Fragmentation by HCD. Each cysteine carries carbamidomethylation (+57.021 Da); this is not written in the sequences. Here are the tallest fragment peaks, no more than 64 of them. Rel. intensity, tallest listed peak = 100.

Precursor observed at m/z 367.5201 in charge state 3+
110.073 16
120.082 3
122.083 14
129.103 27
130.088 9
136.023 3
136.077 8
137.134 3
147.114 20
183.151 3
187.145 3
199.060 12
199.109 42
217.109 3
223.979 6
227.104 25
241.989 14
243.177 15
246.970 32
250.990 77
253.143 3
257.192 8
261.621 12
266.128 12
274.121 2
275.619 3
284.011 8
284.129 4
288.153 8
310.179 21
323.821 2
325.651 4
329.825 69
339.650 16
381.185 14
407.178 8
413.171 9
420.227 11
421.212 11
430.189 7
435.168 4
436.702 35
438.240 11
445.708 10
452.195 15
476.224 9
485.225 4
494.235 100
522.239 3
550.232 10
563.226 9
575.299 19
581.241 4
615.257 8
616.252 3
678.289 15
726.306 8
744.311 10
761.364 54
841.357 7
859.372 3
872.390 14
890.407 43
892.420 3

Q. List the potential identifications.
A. LPEGEHQYK
Assignment confidence: firm

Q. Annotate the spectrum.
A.
110.073,imm. H
129.103,y1-H2O
130.088,y1-NH3
136.077,imm. Y
147.114,y1
183.151,a2
199.109,int(PE-CO)
227.104,int(PE)
266.128,int(HQ)
284.129,int(PEG)
288.153,y4 2+
310.179,y2
329.825,y8 3+
381.185,y6 2+
413.171,int(PEGE)
420.227,y3-H2O
421.212,y3-NH3
436.702,y7-H2O 2+
438.240,y3
445.708,y7 2+
452.195,int(GEHQ)
485.225,y8-H2O 2+
494.235,y8 2+
550.232,int(PEGEH)
575.299,y4
678.289,int(PEGEHQ)
761.364,y6
872.390,y7-H2O
890.407,y7